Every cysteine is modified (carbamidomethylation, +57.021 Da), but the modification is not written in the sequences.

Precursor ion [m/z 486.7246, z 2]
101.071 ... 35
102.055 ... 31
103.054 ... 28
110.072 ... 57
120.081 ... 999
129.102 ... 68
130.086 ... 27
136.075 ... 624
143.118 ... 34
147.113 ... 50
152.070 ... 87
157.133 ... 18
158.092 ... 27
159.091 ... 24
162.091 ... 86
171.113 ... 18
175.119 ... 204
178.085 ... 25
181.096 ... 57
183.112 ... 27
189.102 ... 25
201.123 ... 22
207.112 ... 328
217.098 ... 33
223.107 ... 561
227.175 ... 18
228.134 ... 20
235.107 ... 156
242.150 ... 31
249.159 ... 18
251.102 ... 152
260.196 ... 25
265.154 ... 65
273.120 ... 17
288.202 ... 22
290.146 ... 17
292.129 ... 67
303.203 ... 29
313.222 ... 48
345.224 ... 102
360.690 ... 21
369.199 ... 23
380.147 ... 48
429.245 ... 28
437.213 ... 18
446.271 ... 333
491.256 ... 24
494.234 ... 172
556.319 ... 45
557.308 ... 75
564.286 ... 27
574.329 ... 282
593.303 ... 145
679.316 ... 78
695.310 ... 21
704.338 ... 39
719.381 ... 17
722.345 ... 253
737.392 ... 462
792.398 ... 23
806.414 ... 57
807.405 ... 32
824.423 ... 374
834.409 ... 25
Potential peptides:
1. SYEVGFDR (99%)
Modified residues: none
Monoisotopic mass: 971.4349 Da
Matched intensity: 48%
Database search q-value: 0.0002
Source protein: Acyl-[acyl-carrier-protein] hydrolase (AXG93_203s1100, A0A176VLY6)
Organism: Marchantia polymorpha
Precursor neutral mass: 971.435 Da
Peak identities: immonium F 120.08, immonium Y 136.08, a2 223.11, y6 722.35, y1 175.12, y4 494.23, b2 251.10, y5 593.30, b3 380.15, y6-H2O 704.34, immonium E 102.06, y1-NH3 158.09, y3 437.21, y2 290.15, y2-NH3 273.12

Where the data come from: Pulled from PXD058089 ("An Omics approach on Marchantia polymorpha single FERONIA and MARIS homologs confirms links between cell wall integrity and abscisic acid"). Organism(s): Marchantia polymorpha. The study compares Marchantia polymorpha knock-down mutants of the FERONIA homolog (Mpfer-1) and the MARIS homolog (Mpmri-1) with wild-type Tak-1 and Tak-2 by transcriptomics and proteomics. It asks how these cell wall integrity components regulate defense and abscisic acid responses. Recorded for this sample: run type: fraction series; material: thallus with rhizoids; pooled conditions: Tak-1, Tak-2, Mpfer-1, Mpmri-1; extract: strong cation exchange fractionation; fraction: SCX fraction 7. Digestion of the proteins employed trypsin. The fragmentation method was HCD, and the measurements were made on Q Exactive Plus.